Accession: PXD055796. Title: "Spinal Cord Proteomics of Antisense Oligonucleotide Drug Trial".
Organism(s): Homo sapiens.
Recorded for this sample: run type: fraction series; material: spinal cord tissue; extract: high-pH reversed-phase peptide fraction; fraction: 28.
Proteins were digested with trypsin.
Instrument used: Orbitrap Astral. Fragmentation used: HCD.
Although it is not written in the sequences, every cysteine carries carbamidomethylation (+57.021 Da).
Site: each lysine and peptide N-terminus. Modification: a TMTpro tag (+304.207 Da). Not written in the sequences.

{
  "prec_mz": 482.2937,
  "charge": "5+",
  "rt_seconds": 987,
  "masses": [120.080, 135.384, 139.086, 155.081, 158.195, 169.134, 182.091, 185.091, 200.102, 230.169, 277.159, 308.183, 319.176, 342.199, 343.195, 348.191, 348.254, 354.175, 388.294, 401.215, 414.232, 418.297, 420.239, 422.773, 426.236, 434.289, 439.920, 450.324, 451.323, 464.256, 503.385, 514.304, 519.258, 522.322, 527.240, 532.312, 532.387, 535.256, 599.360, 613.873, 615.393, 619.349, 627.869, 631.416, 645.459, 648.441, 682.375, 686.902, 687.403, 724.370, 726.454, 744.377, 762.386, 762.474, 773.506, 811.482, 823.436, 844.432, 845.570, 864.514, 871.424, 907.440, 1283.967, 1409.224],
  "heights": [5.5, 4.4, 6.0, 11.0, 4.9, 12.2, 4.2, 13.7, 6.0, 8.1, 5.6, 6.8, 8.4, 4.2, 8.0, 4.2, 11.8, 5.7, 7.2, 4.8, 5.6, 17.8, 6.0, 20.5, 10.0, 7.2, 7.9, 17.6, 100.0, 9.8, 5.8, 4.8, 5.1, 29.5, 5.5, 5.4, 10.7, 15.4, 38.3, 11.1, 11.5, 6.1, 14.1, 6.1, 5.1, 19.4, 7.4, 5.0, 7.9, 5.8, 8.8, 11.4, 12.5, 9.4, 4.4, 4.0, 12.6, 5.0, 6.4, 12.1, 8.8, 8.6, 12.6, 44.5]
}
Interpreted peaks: {"y1": 451.323, "y4": 762.474, "b1": 418.297, "b4": 773.506, "y1-NH3": 434.289, "a2": 503.385, "LLD internal": 342.199, "imm F": 120.080}
Proposed peptide: LLLEAQAATGFLLDPVK
Estimated probability: 90%
Alternative assignments: n/a
Formula: C100[13C]14H189N21[15N]4O30
Calculated monoisotopic mass: 2406.4383 Da
Error: -2.6 ppm
Bond coverage: 4 of 16
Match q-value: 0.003